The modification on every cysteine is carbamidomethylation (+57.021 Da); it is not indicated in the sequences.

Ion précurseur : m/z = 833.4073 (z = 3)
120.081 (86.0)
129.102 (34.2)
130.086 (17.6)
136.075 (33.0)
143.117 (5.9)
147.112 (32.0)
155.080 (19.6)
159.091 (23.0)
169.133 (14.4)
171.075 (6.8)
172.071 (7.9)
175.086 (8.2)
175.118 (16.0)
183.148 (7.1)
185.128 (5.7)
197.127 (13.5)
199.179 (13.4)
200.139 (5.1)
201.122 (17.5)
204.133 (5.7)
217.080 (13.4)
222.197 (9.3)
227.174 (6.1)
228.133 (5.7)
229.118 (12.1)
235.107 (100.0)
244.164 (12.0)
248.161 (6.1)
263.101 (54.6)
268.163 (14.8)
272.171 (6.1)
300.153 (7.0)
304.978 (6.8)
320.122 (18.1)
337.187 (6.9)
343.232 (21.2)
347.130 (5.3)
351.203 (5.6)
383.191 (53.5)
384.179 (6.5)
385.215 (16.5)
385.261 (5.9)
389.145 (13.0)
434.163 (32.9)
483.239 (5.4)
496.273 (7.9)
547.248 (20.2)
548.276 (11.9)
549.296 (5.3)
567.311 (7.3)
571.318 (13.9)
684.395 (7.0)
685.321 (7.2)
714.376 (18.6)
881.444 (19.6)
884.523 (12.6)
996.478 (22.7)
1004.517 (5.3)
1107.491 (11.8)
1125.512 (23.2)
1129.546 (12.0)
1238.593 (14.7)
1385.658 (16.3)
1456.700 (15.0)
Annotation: 147.11 (y1 +K), 248.16 (y2 +T), 385.22 (y3 +H), 548.28 (y4 +Y), 881.44 (y7 +GYI), 996.48 (y8 +N(+0.98)), 1125.51 (y9 +E), 1238.59 (y10 +I), 1385.66 (y11 +F), 1456.70 (y12 +A), 263.10 (b2 +DF), 320.12 (b3 +G), 434.16 (b4 +N), 547.25 (b5 +I), 129.10 (y1-H2O), 130.09 (y1-NH3), 1107.49 (y9-H2O), 235.11 (a2), 155.08 (int. PG), 172.07 (int. GN), 185.13 (int. LA), 200.14 (int. NI-CO), 201.12 (int. ID-CO), 228.13 (int. NI), 229.12 (int. ID), 268.16 (int. IPG), 300.15 (int. DLA), 383.19 (int. PGID), 496.27 (int. PGIDL), 567.31 (int. PGIDLA), 120.08 (imm. F), 136.08 (imm. Y)
Candidate sequences:
  DFGNIPGIDLAFIEN(+0.98)GYIYHTK: 0.99
Mods: deamidation on N15; Chemical formula: C117H168N26O35; Calculated monoisotopic mass: 2497.2165 Da; Organism: Mus musculus

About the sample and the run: Species sampled: Mus musculus. Digestion enzyme: trypsin. Acquisition details: instrument Q Exactive HF, fragmentation HCD.